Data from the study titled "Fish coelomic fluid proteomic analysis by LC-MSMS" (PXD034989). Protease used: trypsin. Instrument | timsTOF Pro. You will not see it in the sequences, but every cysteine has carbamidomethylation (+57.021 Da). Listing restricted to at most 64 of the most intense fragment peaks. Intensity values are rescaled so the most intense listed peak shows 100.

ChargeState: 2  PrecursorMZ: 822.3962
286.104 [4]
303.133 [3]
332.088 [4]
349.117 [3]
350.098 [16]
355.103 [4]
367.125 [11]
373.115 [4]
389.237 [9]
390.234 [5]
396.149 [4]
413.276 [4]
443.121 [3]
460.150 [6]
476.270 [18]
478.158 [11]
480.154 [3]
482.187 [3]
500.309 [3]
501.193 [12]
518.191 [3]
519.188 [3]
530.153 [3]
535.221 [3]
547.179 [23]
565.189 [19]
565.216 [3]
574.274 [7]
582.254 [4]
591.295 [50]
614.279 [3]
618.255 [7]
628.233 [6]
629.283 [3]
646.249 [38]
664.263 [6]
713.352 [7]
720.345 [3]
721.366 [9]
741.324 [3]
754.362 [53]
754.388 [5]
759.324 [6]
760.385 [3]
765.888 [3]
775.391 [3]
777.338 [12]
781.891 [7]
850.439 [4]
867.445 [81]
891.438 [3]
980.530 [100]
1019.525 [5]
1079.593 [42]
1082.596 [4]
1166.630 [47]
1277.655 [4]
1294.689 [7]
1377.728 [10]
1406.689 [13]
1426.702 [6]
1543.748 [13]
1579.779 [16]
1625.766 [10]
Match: DSM[Oxidation]QSVILYDSLEK
Conf.: near certain
Mods: oxidation on M3 | Chemical formula: C70H114N16O27S | Theoretical neutral mass: 1642.7760 Da | Intensity explained: 76% | Cleavages seen: 10 of 13 | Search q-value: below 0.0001 | Neutral mass: 1642.778 Da
Ion assignments:
b3-CH4SO	286.104
b3-H2O	332.088
b3	350.098
y3	389.237
internal SVIL	413.276
b4-H2O	460.150
y4	476.270
b4	478.158
b5-CH4SO	501.193
b5-H2O	547.179
b5	565.189
y5-NH3	574.274
y5	591.295
b6-H2O	646.249
b6	664.263
y12^2+	721.366
y6	754.362
b7-H2O	759.324
b7	777.338
y7	867.445
y8	980.530
y9	1079.593
y10	1166.630
y11-NH3	1277.655
y11	1294.689
y12-CH4SO	1377.728